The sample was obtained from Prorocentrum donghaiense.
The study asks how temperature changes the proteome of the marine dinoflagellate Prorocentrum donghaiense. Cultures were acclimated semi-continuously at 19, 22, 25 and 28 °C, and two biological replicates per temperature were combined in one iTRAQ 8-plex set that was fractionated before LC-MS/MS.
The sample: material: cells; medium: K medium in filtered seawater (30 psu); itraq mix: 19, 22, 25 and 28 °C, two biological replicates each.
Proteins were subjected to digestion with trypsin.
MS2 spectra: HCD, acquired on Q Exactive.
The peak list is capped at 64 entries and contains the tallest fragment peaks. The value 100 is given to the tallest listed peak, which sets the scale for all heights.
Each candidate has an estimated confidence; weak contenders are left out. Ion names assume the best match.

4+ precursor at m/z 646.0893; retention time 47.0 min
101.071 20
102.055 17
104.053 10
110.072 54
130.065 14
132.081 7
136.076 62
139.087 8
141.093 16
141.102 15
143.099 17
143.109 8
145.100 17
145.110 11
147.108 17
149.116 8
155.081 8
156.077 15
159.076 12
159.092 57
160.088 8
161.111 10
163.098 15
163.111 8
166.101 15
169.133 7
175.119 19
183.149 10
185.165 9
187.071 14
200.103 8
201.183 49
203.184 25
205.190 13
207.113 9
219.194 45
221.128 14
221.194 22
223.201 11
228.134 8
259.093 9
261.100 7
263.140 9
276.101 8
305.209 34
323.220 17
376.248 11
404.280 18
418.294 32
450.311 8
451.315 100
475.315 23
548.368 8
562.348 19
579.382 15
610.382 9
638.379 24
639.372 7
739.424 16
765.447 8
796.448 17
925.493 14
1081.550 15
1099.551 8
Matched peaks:
y1: 451.315
y2: 579.382
y3: 765.447
b1: 418.294
b2: 475.315
b3: 638.379
b4: 739.424
b5: 796.448
b6: 925.493
b8: 1099.551
y2-NH3: 562.348
b8-H2O: 1081.550
a3: 610.382
imm Q: 101.071
imm E: 102.055
imm Y: 136.076
imm W: 159.092
tag ion: 305.209
Leading candidate: [iTRAQ8plex]-LGYTGESSVQAASFNWQK[iTRAQ8plex]
Probability: 0.99
Modified residues: an iTRAQ 8-plex tag on the N-terminus and an iTRAQ 8-plex tag on K18; Precursor error: -5.9 ppm; Matched intensity: 42%; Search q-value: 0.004; Measured neutral mass: 2580.328 Da; Residues whose order the peaks leave open: V9-N15